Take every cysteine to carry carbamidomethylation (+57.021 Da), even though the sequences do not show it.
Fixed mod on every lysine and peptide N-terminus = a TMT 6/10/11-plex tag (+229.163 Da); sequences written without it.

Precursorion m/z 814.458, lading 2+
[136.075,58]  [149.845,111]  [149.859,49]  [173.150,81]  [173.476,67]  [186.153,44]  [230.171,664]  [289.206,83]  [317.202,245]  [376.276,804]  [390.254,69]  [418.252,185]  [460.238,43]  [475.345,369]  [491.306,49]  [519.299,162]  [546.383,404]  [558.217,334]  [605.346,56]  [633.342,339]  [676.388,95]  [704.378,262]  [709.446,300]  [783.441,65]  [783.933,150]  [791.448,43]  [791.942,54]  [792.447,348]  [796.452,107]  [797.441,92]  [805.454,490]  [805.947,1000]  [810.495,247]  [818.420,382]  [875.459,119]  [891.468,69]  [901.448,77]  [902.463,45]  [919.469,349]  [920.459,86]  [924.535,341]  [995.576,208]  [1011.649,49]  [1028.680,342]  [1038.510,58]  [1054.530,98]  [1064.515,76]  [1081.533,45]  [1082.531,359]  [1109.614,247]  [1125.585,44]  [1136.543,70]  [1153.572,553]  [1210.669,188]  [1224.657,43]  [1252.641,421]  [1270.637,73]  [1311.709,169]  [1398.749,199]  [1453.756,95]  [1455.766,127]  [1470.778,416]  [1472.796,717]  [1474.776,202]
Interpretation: STTNANTYAVK
Estimated probability: 99%
Monoisotopic mass: 1626.8983 Da
Share of listed intensity explained: 67%
Bond coverage: 10 of 10
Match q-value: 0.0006
Termini: one end was not made by the enzyme
Order not fixed by the main ion series: none
Fragment assignments: 136.075 immonium Y; 230.171 tag ion; 289.206 a1; 317.202 b1; 376.276 y1; 390.254 a2; 418.252 b2; 475.345 y2; 491.306 a3; 519.299 b3; 546.383 y3; 605.346 a4; 633.342 b4; 676.388 a5; 704.378 b5; 709.446 y4; 805.454 precursor-H2O^2; 805.947 precursor-NH3^2; 810.495 y5; 818.420 b6; 919.469 b7; 924.535 y6; 995.576 y7; 1064.515 b8-H2O; 1082.531 b8; 1109.614 y8; 1136.543 b9-NH3; 1153.572 b9; 1210.669 y9; 1252.641 b10; 1311.709 y10

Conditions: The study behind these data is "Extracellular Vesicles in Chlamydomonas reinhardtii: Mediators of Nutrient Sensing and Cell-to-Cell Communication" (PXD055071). The material is from Chlamydomonas reinhardtii. Sample details: material: extracellular vesicles from culture medium. Protease for the digest: trypsin. Tandem mass spectra were obtained on Orbitrap Fusion by means of HCD fragmentation.